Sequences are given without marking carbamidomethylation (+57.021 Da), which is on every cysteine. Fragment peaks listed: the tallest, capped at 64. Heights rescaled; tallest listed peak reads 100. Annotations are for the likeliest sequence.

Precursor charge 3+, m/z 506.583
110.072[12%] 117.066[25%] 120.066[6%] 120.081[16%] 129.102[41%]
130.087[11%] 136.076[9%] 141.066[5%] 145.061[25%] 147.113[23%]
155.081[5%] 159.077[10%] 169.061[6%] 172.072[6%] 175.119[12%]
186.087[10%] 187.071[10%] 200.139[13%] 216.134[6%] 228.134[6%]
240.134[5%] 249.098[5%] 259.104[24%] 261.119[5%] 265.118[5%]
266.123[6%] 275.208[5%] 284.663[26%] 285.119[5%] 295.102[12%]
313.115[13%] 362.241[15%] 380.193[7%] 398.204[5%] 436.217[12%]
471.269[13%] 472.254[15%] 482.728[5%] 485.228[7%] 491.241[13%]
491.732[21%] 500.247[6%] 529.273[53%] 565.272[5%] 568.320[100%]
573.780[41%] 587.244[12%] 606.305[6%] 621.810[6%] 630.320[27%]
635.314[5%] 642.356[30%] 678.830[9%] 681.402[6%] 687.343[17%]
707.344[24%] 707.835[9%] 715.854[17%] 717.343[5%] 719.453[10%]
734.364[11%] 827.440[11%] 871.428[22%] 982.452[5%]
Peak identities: y1 +K 147.113; y2 +K 275.208; y3 +S 362.241; y5 +ED 606.305; y6 +Q 734.364; y7 +H 871.428; y7++ 436.217; y8++ +Q 500.247; y9++ +F 573.780; y10++ +L 630.320; y11++ +N 687.343; y12++ +G 715.854; b2 +SG 145.061; b3 +N 259.104; y1-H2O 129.102; y1-NH3 130.087; y6-NH3 717.343; y8-NH3 982.452; y8-H2O++ 491.241; y8-NH3++ 491.732; y9-NH3++ 565.272; y10-NH3++ 621.810; y11-NH3++ 678.830; y12-NH3++ 707.344; a2 117.066; GN internal 172.072; NL-CO internal 200.139; SK internal 216.134; NL internal 228.134; QH internal 266.123; immonium H 110.072; immonium F 120.081
Best match: SGNLFQHQEDSKK
Reliability: 0.99
Matched intensity: 52% | Bond coverage: 11 of 12 | Protein: Protein Niban 2 (NIBAN2, Q96TA1) | Protein's organism: Homo sapiens | Observed mass: 1516.727 Da

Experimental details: Sample organism: Homo sapiens. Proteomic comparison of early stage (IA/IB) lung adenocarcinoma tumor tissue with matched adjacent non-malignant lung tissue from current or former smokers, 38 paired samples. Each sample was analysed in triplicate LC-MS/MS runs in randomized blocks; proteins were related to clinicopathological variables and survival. Sample conditions: material: lung tissue; clinical group: lung adenocarcinoma tumor; method: nanoLC-MS/MS, Q Exactive Plus, data-dependent, label-free. Fragmentation: HCD.